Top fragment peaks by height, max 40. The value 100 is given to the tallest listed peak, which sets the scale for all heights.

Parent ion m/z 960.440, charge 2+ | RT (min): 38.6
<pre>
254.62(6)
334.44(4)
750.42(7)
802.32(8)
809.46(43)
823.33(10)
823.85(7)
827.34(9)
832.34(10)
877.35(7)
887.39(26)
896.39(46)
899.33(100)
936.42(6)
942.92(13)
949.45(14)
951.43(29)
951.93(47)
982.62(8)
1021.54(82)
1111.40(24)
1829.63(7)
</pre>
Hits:
1. YVGHSMSDPDSQYRKK + a sodium ion in place of a proton (+21.982 Da) (site open)	low, 40%
Measured neutral mass: 1918.865 Da
Fragment matches: b8 = 899.33; y8 = 1021.54; parent-17^2+ = 951.93; y6 = 809.46; parent-18^2+ = 951.43; b15^2+ = 887.39; b10 = 1111.40; b14^2+ = 823.33

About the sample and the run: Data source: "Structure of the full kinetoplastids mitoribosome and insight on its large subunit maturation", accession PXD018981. Organisms in this study: Leishmania tarentolae and Trypanosoma cruzi cruzi. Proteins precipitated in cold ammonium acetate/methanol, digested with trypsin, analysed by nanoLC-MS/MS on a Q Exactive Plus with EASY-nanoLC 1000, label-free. The digesting enzyme was trypsin.